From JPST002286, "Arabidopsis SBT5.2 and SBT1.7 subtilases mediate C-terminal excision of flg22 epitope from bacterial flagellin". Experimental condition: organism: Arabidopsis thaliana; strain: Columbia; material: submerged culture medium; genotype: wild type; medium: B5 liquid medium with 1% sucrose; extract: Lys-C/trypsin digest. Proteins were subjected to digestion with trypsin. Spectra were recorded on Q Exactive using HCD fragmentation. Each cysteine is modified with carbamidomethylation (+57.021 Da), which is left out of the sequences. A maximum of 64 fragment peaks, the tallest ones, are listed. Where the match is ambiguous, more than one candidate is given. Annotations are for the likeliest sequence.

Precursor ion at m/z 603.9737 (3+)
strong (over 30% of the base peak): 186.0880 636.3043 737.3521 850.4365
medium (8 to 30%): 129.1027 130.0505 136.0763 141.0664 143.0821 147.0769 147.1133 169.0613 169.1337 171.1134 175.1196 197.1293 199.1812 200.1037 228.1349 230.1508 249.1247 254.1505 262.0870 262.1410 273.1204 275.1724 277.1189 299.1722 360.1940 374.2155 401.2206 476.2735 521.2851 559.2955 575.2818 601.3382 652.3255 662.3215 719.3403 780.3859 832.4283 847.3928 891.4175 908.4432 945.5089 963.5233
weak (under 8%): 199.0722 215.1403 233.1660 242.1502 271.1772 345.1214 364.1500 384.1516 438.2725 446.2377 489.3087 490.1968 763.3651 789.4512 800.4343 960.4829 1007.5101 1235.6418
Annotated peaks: y1-H2O 129.1027 | y1 147.1133 | b2-NH3 169.0613 | b2 186.0880 | internal LT-H2O 197.1293 | internal LT 215.1403 | internal NI 228.1349 | internal QL 242.1502 | internal FE-CO 249.1247 | internal TC 262.0870 | y2 262.1410 | a3 271.1772 | internal SGQ 273.1204 | internal FE 277.1189 | b3 299.1722 | internal FES 364.1500 | b4 446.2377 | y4 476.2735 | internal CTLD 490.1968 | b5 575.2818 | y5 636.3043 | b6 662.3215 | b7 719.3403 | y6 737.3521 | y7-H2O 832.4283 | b8 847.3928 | y7 850.4365 | y8-H2O 945.5089 | b9 960.4829 | y8 963.5233 | y11 1235.6418
Candidates, best first: {"ANIFESGQLLTCTLDK": "99%"}
Modified residues: only the fixed ones
Formula: C78H128N20O27S
Matched intensity: 62%
Cleavages seen: 13 of 15
From protein: Probable xyloglucan endotransglucosylase/hydrolase protein 12 (XTH12, Q9FKL9)
Order not shown by the fragments: A1-N2, T13-L14